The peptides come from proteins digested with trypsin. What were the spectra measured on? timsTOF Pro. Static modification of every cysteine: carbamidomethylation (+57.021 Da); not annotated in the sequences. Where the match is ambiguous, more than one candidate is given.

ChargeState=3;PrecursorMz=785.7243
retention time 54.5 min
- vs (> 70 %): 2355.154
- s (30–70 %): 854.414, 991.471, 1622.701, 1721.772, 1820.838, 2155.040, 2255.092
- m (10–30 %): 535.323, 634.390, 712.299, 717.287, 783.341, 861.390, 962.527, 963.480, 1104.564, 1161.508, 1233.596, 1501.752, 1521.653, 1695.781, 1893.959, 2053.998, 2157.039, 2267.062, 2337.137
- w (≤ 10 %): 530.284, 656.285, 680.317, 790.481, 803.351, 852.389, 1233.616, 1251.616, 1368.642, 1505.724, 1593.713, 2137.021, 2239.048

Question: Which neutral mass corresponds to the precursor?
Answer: That works out to 2354.151 Da: (m/z − 1.00728) × 3.

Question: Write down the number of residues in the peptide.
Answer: Residue count: 21.

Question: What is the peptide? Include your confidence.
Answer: VTTCHGVVHLECGDGVVFLQK [99%]

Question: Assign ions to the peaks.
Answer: 535.32 y(4)+; 634.39 y(5)+; 790.48 y(7)+; 962.53 y(9)+; 1251.62 y(11)+; 1501.75 y(13)+; 1893.96 y(17)+; 2054.00 y(18)+; 2155.04 y(19)+; 656.29 b(6)+; 854.41 b(8)+; 991.47 b(9)+; 1104.56 b(10)+; 1233.60 b(11)+; 783.34 b(14)++; 1622.70 b(15)+; 1721.77 b(16)+; 861.39 b(16)++; 1820.84 b(17)+; 2137.02 y(19)-H2O+; 2239.05 y(20)-NH3+; 852.39 b(16)-H2O++; 963.48 a(9)+; 2355.15 prec+

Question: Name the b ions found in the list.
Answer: b6, b8, b9, b10, b11, b14, b15, b16 and b17.